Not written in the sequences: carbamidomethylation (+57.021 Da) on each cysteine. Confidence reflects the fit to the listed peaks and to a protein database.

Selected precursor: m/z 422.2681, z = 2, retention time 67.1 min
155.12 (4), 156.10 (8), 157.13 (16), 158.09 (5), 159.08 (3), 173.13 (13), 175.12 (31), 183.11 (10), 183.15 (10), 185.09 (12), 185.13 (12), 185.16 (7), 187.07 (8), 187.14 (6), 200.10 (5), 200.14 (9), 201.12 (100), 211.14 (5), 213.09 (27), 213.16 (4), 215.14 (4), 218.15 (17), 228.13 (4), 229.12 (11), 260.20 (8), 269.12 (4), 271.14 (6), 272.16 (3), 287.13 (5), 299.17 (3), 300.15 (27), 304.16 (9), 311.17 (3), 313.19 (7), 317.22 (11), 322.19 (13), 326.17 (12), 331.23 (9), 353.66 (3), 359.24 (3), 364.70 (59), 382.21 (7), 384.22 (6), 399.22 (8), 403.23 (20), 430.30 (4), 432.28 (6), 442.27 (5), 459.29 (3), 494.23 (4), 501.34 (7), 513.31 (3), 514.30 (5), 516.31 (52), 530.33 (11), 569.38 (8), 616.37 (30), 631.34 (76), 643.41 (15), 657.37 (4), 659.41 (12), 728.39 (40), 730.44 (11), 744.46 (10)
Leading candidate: VTLAQALK (very strong, 99%)
Mods: none | Theoretical neutral mass: 842.5226 Da | Error: -1.1 ppm | Share of listed intensity explained: 23% | Bond coverage: 6 of 7 | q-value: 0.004 | Protein's organism: Ruegeria pomeroyi | Precursor neutral mass: 842.522 Da | Stretches of unproven order: L7-K8
Peak annotations:
y2 +LK	260.20
y3 +A	331.23
y4 +Q	459.29
y5 +A	530.33
y6 +L	643.41
y7 +T	744.46
b2 +VT	201.12
b2-H2O	183.11
a2	173.13
internal AQA	271.14
internal LAQ	313.19
internal LAQA	384.22
Further peaks fit a co-eluting peptide: LPDLVER (2+, m/z 421.24): y1 175.12, b2 211.14, y2 304.16, b3 326.17, y3 403.23, y4 516.31, y5 631.34, y6 728.39

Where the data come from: The study's record names Alteromonas macleodii and Ruegeria pomeroyi DSS-3. Conditions of this sample: strain: DSS-3; material: cells; medium: acetate. The digest was prepared with trypsin. Acquisition was done on Orbitrap Fusion.